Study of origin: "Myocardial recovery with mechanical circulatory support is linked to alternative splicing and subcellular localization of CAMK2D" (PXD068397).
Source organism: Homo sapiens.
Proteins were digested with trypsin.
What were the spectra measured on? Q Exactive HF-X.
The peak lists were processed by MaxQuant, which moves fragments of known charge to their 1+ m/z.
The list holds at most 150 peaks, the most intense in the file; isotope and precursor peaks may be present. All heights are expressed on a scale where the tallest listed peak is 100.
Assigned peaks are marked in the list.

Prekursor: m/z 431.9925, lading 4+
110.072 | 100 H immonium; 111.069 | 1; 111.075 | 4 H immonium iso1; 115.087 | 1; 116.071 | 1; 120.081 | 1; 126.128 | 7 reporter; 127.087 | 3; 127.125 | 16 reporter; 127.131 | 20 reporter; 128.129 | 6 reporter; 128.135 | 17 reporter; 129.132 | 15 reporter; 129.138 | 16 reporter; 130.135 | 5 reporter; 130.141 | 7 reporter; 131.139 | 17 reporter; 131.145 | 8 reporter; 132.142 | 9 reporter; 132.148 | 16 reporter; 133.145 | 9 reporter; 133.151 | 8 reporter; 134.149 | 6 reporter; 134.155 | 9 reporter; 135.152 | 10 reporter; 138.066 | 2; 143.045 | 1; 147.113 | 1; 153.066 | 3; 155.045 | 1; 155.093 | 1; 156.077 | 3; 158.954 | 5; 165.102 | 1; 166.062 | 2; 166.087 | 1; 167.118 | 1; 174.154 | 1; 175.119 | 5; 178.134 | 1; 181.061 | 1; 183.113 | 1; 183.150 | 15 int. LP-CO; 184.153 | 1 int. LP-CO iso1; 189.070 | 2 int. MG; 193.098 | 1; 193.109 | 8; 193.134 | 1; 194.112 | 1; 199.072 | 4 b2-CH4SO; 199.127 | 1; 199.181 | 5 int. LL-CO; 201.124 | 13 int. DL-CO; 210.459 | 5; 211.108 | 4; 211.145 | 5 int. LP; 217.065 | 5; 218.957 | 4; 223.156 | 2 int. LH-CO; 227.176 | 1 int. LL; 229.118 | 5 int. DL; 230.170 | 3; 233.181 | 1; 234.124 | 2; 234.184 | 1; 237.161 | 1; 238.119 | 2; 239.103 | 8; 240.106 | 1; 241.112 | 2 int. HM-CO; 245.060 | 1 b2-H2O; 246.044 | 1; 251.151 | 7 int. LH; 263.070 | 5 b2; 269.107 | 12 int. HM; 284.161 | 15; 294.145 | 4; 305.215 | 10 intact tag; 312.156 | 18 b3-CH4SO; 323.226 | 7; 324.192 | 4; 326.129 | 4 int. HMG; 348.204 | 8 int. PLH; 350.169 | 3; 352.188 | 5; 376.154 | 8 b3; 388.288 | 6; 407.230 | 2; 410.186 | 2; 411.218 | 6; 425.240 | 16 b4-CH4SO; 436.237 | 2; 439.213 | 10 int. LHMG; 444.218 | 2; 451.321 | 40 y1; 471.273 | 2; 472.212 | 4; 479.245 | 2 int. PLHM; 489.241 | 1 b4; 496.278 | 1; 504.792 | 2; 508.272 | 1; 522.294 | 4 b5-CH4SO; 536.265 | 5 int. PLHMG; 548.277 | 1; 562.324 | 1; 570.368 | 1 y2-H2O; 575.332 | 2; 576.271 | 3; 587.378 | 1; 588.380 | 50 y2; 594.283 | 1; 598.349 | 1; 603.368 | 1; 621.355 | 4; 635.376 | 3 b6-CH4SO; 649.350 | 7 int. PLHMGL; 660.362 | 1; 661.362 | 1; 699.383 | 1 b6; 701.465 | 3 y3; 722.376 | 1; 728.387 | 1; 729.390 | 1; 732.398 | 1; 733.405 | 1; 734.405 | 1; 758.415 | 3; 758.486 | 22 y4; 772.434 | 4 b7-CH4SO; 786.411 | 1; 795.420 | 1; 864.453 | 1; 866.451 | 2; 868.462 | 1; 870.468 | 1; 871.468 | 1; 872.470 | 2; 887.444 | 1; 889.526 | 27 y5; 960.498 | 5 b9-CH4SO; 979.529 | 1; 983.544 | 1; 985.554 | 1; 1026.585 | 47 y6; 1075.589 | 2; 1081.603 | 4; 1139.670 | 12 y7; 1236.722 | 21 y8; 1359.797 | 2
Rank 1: M[+15.9949]DLLPLHMGLHK[+304.2071]
How sure: 0.99
Chemical formula: C71[13C]7H130N18[15N]2O19S2; Calculated mass: 1723.9438 Da; Explained intensity: 78%; Organism: Homo sapiens; Measured neutral mass: 1723.941 Da